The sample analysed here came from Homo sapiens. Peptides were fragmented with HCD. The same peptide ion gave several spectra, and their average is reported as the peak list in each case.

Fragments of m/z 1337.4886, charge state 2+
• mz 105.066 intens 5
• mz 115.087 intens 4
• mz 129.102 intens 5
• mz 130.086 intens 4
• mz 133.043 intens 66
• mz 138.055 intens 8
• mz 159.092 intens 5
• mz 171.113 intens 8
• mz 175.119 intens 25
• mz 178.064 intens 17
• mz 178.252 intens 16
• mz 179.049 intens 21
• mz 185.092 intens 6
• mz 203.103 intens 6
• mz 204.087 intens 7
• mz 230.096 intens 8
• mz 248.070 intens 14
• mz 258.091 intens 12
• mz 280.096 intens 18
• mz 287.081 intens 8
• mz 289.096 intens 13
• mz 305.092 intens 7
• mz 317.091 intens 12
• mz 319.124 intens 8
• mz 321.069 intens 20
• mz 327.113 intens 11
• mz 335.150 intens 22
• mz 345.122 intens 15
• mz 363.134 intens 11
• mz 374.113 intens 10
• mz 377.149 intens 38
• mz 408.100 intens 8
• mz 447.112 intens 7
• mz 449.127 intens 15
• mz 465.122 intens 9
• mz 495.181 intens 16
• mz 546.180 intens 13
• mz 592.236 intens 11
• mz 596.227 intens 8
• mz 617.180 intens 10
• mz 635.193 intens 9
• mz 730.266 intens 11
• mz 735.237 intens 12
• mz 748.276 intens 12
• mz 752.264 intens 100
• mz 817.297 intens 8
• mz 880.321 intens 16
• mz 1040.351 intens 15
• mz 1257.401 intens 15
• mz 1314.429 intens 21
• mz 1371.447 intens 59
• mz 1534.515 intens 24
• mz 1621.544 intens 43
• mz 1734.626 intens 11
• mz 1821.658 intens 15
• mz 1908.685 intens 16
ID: SC[+57.0215]C[+57.0215]GSTLSSLSYGGGC[+57.0215]C[+57.0215]QPC[+57.0215]C[+57.0215]C[+57.0215]R
Match probability: 0.99
Modifications: carbamidomethylation on C2, carbamidomethylation on C3, carbamidomethylation on C16, carbamidomethylation on C17, carbamidomethylation on C20, carbamidomethylation on C21 and carbamidomethylation on C22; Molecular formula: C99H160N34O39S7; Bond coverage: 17 of 22
Interpreted peaks:
ion	m/z
y1	175.12
y2	335.15
y3	495.18
y5	752.26
y6	880.32
y7	1040.35
y9	1257.40
y10	1314.43
y11	1371.45
y12	1534.52
y13	1621.54
y14	1734.63
y15	1821.66
y16	1908.69
b2	248.07
b3	408.10
b4	465.12
y5-NH3	735.24
b4-H2O	447.11
b6-H2O	635.19
b7-H2O	748.28
int. PC[+57.0215]-CO	230.10
int. PC[+57.0215]	258.09
int. C[+57.0215]GS-H2O	287.08
int. C[+57.0215]Q	289.10
int. C[+57.0215]GS	305.09
int. C[+57.0215]C[+57.0215]	321.07
int. C[+57.0215]C[+57.0215]Q	449.13
int. C[+57.0215]C[+57.0215]QP	546.18
immonium C(cam)	133.04